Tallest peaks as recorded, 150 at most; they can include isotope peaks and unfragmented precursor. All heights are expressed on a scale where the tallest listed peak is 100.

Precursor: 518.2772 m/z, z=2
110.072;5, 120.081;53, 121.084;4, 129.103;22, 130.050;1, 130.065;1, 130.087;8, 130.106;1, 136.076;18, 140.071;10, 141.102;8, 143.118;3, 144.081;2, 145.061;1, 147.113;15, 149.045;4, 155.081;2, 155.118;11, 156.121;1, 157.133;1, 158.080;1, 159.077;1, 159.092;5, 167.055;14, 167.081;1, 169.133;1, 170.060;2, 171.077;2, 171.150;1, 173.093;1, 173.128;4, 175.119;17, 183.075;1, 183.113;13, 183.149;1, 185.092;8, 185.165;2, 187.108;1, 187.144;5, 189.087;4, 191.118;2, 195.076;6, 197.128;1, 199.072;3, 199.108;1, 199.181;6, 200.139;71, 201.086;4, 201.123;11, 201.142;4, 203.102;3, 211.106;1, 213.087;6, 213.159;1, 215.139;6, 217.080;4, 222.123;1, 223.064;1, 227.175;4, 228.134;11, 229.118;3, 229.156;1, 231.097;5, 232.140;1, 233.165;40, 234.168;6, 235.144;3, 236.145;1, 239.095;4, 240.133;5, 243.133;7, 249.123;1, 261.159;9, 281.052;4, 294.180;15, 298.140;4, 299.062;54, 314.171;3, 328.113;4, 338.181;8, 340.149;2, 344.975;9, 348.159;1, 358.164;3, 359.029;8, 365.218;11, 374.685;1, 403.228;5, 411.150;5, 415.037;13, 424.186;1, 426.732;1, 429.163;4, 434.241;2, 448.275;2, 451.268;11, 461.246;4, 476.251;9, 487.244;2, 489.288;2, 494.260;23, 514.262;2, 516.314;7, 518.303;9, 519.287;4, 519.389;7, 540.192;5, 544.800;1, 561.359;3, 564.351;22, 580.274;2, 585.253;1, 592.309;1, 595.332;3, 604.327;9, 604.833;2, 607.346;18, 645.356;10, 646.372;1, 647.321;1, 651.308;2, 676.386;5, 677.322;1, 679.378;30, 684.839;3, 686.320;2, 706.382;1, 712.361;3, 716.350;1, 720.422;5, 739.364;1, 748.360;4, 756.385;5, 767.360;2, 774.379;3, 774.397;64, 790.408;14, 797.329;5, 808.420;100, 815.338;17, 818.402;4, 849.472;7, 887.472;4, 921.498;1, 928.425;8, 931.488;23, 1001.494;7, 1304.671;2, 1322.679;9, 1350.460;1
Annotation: 175.119 [y1]; 338.181 [y2]; 451.268 [y3]; 564.351 [y4]; 679.378 [y5]; 808.420 [y6]; 921.498 [y7]; 228.134 [b2]; 434.241 [y3-NH3]; 790.408 [y6-H2O]; 211.106 [b2-NH3]; 340.149 [b3-NH3]; 200.139 [a2]; 136.076 [imm. Y]; 201.142 [a2 isotope]
Best match: NIEDLLYR [0.99]
Error: +0.2 ppm
Matched intensity: 27%
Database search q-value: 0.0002
Protein's organism: Sordaria macrospora
Order not shown by the fragments: none

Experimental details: Origin (species): Sordaria macrospora. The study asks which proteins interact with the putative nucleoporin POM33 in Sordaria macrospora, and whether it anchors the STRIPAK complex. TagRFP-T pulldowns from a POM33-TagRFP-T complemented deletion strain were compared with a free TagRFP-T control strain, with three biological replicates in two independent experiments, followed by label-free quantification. The sample: material: mycelium; medium: biomalt maize medium (BMM), liquid; time: 3 days growth; extract: anti-TagRFP-T pulldown, in-gel tryptic digest. The protease used was trypsin. For these measurements the instrument was Q Exactive HF. The software merged each recognised isotope cluster into one peak at charge 1.